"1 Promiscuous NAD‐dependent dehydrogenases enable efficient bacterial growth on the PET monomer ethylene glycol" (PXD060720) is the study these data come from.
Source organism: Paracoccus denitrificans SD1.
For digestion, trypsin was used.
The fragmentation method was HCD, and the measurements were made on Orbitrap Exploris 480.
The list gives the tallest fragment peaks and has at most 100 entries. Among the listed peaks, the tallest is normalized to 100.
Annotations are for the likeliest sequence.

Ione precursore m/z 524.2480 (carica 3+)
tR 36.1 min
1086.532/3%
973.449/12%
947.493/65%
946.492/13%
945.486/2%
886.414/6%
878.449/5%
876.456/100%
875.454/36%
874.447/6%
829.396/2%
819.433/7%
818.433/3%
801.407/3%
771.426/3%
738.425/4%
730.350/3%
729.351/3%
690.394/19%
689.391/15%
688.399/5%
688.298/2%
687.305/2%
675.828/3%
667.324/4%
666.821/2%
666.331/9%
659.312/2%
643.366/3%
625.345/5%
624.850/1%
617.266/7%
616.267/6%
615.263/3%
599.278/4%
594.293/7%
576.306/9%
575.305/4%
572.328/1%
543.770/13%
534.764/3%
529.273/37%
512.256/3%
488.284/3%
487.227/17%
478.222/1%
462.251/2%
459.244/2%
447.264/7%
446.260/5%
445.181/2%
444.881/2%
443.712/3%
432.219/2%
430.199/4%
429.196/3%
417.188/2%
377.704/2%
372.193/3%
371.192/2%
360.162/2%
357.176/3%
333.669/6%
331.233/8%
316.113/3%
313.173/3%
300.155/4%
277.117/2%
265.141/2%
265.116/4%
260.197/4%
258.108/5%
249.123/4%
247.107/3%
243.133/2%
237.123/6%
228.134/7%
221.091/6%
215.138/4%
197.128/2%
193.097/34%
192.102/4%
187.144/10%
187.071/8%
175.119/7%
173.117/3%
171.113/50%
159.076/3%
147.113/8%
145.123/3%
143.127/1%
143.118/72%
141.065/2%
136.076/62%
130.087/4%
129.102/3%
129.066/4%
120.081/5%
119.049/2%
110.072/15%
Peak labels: y1 +R 175.119, y4 +AGE 432.219, y5 +P 529.273, y5++ 265.141, y6 +H 666.331, y6++ 333.669, y7 +Y 829.396, y8 +G 886.414, y8++ 443.712, y9 +S 973.449, y9++ 487.227, y10 +L 1086.532, y10++ 543.770, y11++ +T 594.293, y12++ +Y 675.828, b2 +GY 221.091, y9-H2O++ 478.222, y10-H2O++ 534.764, y12-H2O++ 666.821, a2 193.097, int. AGE 258.108, int. SGYH 445.181, immonium H 110.072, immonium Y 136.076
Sequence: GYYTLSGYHPAGER (prob. 0.99)
Elemental formula: C71H99N19O22 | Monoisotopic mass: 1569.7212 Da | Bond coverage: 10 of 13 | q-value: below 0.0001 | Observed mass: 1569.722 Da | Residues whose order the peaks leave open: G1-Y2, A11-E13
Further peaks fit a co-eluting peptide: VAGELEDAIK [z=2] - y1 147.113, b2 171.113, b3 228.134, y2 260.197, y3 331.233, b4 357.176, y4 446.260, y5 575.305, y8 874.447, y9 945.486